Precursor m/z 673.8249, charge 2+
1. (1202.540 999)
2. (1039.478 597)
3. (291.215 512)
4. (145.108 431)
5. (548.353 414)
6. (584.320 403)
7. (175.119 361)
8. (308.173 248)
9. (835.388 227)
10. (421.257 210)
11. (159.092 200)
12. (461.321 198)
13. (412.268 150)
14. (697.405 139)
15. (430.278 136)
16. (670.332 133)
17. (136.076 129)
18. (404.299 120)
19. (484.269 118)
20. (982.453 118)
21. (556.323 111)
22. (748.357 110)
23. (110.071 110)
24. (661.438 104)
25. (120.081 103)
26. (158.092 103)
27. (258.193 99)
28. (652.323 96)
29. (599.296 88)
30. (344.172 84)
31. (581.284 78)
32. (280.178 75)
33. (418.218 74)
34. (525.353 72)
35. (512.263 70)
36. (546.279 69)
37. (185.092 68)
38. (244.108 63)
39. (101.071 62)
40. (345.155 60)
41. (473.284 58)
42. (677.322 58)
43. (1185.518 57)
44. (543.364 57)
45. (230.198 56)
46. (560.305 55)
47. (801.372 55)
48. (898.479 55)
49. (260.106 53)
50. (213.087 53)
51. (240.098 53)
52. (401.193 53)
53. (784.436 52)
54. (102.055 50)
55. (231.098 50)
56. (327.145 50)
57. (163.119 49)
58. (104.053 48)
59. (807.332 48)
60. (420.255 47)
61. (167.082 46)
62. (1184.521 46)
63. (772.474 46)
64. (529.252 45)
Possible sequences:
#1 (itraq4)-YGFSAMQGWR: 0.99
Modified residues: an iTRAQ 4-plex tag on the N-terminus
Bond coverage: 8 of 9
Protein match: Protein phosphatase 1G (Ppm1g, Q61074)
Residues: 27-36
Taxon: Mus musculus
Interpreted peaks: immonium Q at 101.071; immonium M at 104.053; immonium F at 120.081; immonium Y at 136.076; whole tag at 145.108; y1-NH3 at 158.092; immonium W at 159.092; y1 at 175.119; a1 at 280.178; b1 at 308.173; y2-NH3 at 344.172; y3-NH3 at 401.193; y3 at 418.218; a3 at 484.269; b3 at 512.263; y4-NH3 at 529.252; y4 at 546.279; b4-H2O at 581.284; b4 at 599.296; b5-H2O at 652.323; b5 at 670.332; y5 at 677.322; y6 at 748.357; b6 at 801.372; y7 at 835.388; y8 at 982.453; y9 at 1039.478

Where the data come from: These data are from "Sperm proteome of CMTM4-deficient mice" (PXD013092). Derived from Mus musculus. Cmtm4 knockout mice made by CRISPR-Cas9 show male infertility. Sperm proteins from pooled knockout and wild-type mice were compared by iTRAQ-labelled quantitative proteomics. Experimental condition: material: sperm; itraq mix: Cmtm4 knockout and wild type. The peptides result from digestion with trypsin. Tandem mass spectra were obtained on Q Exactive.